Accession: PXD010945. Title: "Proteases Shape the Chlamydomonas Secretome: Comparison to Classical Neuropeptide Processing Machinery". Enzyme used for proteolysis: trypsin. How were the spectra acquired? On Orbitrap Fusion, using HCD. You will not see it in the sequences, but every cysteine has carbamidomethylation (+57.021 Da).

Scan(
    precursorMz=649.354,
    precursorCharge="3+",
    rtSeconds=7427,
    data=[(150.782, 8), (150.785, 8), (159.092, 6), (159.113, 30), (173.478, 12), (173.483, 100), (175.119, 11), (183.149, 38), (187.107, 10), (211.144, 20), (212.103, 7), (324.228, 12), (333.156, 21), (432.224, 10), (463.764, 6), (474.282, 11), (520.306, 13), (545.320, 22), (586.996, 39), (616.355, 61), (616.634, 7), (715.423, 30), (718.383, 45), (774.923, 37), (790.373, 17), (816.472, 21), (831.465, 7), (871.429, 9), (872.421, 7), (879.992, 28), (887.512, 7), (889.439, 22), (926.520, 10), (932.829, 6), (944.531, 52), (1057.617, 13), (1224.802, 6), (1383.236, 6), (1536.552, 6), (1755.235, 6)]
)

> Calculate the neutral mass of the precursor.
1945.040 Da [(m/z − 1.00728) × 3].

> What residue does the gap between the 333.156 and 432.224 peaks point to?
Observed 99.068, residue mass 99.068, matched to valine (V).

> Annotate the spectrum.
- 175.119: y1
- 474.282: y3
- 545.320: y4
- 616.355: y5
- 715.423: y6
- 816.472: y7
- 887.512: y8
- 944.531: y9
- 1057.617: y10
- 333.156: b3
- 432.224: b4
- 790.373: b7
- 889.439: b8
- 926.520: y9-18
- 463.764: y9-18^2
- 520.306: y10-18^2
- 871.429: b8-18
- 872.421: b8-17
- 159.092: immonium W

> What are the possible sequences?
FGQVTEQVIGATVAALWR
P(correct): 99%
Other possibilities: none in contention

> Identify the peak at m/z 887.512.
You are looking at y8 at m/z 887.512, which corresponds to the last 8 residues (ATVAALWR), charge 1+.

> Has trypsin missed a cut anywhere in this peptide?
The peptide contains none.